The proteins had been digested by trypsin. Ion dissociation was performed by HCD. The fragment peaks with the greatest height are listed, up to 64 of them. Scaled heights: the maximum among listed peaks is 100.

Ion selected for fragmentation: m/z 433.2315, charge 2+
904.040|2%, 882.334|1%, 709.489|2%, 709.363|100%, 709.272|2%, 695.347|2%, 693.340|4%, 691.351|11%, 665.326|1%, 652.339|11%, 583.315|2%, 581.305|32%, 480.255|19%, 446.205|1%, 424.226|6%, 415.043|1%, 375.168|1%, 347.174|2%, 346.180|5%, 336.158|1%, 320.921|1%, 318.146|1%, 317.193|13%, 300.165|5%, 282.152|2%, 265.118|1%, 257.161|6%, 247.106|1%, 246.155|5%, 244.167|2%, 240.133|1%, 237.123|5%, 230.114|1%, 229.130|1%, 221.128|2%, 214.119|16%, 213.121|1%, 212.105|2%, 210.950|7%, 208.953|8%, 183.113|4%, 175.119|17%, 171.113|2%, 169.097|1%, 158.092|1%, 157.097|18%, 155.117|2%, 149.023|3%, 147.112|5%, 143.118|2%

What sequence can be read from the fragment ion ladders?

At charge 2+, a precursor m/z of 433.2315 gives a neutral mass of 864.448 Da.

y series, read from the C-terminus, beginning at water plus a proton (19.018):
y1 175.119: +156.101 = R
y2 246.155: +71.036 = A
y3 317.193: +71.038 = A
y4 480.255: +163.062 = Y
y5 581.305: +101.050 = T
y6 652.339: +71.034 = A
y7 709.363: +57.024 = G
Delta (MH+ - last y): 156.09 = a mass that would fit R, or G + V

b series, N-terminal end first, starting from the mass of a proton (1.007):
b 157.097: +156.090 = a mass that would fit R, or G + V
b 214.119: +57.022 = G

So far the sequence reads <156.090>GATYAAR, with masses in place of the unread parts.

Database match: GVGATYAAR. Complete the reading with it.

- GV: calculated 156.090, observed 156.090
Its calculated mass is 864.445 Da, and the precursor gives 864.448.

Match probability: 99%
Labelled peaks: y7 709.363, y5 581.305, y4 480.255, b2 157.097, y1 175.119, b3 214.119, y3 317.193, y6 652.339, p-H2O 2+ 424.226, y7-H2O 2+ 346.180, y2 246.155, y3-NH3 300.165, internal TY-CO 237.123, internal GAT-H2O 212.105, y5-H2O 2+ 282.152, y2-NH3 229.130, internal GAT 230.114, internal TY 265.118, internal TY-H2O 247.106, y1-NH3 158.092, internal ATY 336.158, internal ATY-H2O 318.146